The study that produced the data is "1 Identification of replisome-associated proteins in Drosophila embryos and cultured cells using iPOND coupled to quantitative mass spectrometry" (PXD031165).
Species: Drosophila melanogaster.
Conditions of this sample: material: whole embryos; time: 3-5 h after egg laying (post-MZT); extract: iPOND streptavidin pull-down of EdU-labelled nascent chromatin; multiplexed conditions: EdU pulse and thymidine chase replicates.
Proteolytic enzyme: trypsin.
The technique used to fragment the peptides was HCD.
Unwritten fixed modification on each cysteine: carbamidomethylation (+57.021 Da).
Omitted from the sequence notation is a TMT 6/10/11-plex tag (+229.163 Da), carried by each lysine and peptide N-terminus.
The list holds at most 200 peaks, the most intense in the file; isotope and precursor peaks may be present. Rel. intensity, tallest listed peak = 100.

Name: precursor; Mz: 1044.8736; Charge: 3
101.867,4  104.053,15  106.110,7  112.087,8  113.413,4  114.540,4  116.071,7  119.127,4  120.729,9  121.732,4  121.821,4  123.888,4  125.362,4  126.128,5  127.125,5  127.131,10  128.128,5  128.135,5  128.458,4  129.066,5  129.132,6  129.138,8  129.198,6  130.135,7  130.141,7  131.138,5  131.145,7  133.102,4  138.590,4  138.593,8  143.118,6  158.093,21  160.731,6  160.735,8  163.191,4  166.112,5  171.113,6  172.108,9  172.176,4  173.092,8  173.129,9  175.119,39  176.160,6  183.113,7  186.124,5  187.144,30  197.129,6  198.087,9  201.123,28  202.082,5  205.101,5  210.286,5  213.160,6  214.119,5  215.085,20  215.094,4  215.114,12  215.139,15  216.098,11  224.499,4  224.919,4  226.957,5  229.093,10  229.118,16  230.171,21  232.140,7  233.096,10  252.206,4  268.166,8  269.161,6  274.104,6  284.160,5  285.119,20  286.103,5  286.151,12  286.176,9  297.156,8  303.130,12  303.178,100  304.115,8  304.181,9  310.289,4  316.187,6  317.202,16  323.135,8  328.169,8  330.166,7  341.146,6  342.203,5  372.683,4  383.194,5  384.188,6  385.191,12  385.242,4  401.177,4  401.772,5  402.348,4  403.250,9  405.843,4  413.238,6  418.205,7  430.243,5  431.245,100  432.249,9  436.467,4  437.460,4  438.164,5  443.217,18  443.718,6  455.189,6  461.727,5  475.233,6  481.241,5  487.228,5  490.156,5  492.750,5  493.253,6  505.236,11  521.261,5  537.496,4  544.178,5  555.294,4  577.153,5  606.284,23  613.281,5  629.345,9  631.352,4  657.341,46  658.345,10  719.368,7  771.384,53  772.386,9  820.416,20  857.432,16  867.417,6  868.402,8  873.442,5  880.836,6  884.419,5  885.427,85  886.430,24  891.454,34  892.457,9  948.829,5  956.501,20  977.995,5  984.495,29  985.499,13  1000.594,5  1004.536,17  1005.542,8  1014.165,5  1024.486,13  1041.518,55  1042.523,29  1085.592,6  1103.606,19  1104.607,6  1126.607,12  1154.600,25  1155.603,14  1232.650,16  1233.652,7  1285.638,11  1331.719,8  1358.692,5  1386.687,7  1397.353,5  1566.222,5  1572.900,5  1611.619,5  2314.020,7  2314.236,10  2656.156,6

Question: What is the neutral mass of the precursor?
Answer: Subtract 1.00728 from the m/z and multiply the result by 3: 3131.599 Da.

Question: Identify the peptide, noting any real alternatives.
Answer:
#1 SNPENNVGLMTLSNTVEVLATLTSDAGR (firm, 99%)

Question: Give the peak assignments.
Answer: Imm-M = 104.053, Imm-R-NH3 = 112.087, reporter ion = 126.128, reporter ion = 127.125, reporter ion = 127.131, reporter ion = 128.128, reporter ion = 128.135, internal AG = 129.066, reporter ion = 129.132, reporter ion = 129.138, reporter ion = 130.135, reporter ion = 130.141, reporter ion = 131.138, reporter ion = 131.145, internal GL-CO = 143.118, y1-NH3 = 158.093, internal GL = 171.113, internal AT = 173.092, internal LS-CO = 173.129, y1 = 175.119, internal LS-H2O = 183.113, internal NV-CO = 186.124, internal TL-CO = 187.144, internal TL-H2O = 197.129, internal NT-H2O = 198.087, internal LS = 201.123, internal SN = 202.082, internal MT-CO = 205.101, internal VL = 213.160, internal NV = 214.119, internal MT-H2O = 215.085, y2-NH3 = 215.114, internal TL = 215.139, internal NT = 216.098, internal NN = 229.093, internal VE = 229.118, whole tag = 230.171, y2 = 232.140, internal MT = 233.096, internal LAT-H2O = 268.166, internal SDA = 274.104, internal SNT-H2O = 285.119, internal TSD-H2O = 286.103, y3-NH3 = 286.151, internal LAT = 286.176, internal SNT = 303.130, y3 = 303.178, internal TSD = 304.115, y3 isotope = 304.181, internal TLT = 316.187, b1 = 317.202, internal NPE-H2O = 323.135, internal TVE = 330.166, internal NPE = 341.146, internal EVL = 342.203, internal VLAT = 385.242, y4-NH3 = 401.177, a2 = 403.250, b2-H2O = 413.238, y4 = 418.205, b2 = 431.245, b2 isotope = 432.249, internal NPEN = 455.189, y5-H2O = 487.228, y5 = 505.236, y6 = 606.284, a4 = 629.345, b4 = 657.341, b4 isotope = 658.345, y7 = 719.368, b5 = 771.384, b5 isotope = 772.386, y8 = 820.416, a6 = 857.432, b6-H2O = 867.417, b6-NH3 = 868.402, y9-H2O = 873.442, b6 = 885.427, b6 isotope = 886.430, y9 = 891.454, y9 isotope = 892.457, a7 = 956.501, b7 = 984.495, b7 isotope = 985.499, y10 = 1004.536, y10 isotope = 1005.542, b8-NH3 = 1024.486, b8 = 1041.518, b8 isotope = 1042.523, y11-H2O = 1085.592, y11 = 1103.606, y11 isotope = 1104.607, a9 = 1126.607, b9 = 1154.600, b9 isotope = 1155.603, y12 = 1232.650, y12 isotope = 1233.652, b10 = 1285.638, y13 = 1331.719, a11 = 1358.692, b11 = 1386.687

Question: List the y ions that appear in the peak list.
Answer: y1, y2, y3, y4, y5, y6, y7, y8, y9, y10, y11, y12 and y13.

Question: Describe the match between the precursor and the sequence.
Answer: That is an error of +0.6 ppm, since the calculated m/z is 1044.8730.

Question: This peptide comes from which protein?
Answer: 26S proteasome non-ATPase regulatory subunit 4 (Rpn10, P55035), residues 43 to 70.